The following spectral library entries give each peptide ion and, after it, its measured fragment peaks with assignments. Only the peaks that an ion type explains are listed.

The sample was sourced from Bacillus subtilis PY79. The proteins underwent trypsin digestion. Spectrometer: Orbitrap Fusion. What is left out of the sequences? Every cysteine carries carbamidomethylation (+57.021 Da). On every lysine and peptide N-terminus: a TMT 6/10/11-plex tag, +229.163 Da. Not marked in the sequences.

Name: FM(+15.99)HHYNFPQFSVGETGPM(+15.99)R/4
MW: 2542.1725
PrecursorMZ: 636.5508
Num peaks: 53
110.072 10 imm. H
120.081 28 imm. F
136.076 2 imm. Y
159.077 1 int(TG)
175.119 5 y1
187.072 2 int(GE)
226.119 11 int(PQ)
230.171 11 tag ion
278.115 2 int(YN)
349.245 3 a1
355.210 4 y3-CH4SO
373.189 3 int(FPQ)
377.240 1 b1
412.232 12 y4-CH4SO
419.209 6 y3
425.184 5 int(YNF)
460.277 2 b2-CH4SO
476.230 11 y4
513.280 19 y5-CH4SO
577.279 10 y5
597.337 7 b3-CH4SO
633.342 3 a3
642.323 8 y6-CH4SO
661.335 12 b3
699.345 55 y7-CH4SO
706.321 3 y6
734.397 10 b4-CH4SO
745.333 2 y7-H2O
763.344 23 y7
862.411 4 y8
885.446 12 y9-CH4SO
897.465 6 b5-CH4SO
933.464 7 a5
949.445 3 y9
961.459 17 b5
1011.505 26 b6-CH4SO
1032.514 5 y10-CH4SO
1047.513 6 a6
1057.491 3 b6-H2O
1075.501 75 b6
1096.513 1 y10
1158.571 25 b7-CH4SO
1194.576 54 a7
1205.554 5 b7-NH3
1222.571 100 b7
1255.627 6 b8-CH4SO
1319.624 11 b8
1383.685 8 b9-CH4SO
1419.688 8 a9
1430.657 4 b9-NH3
1447.684 29 b9
1582.749 2 y14
1663.772 9 b11-H2O
Assignment confidence: 99%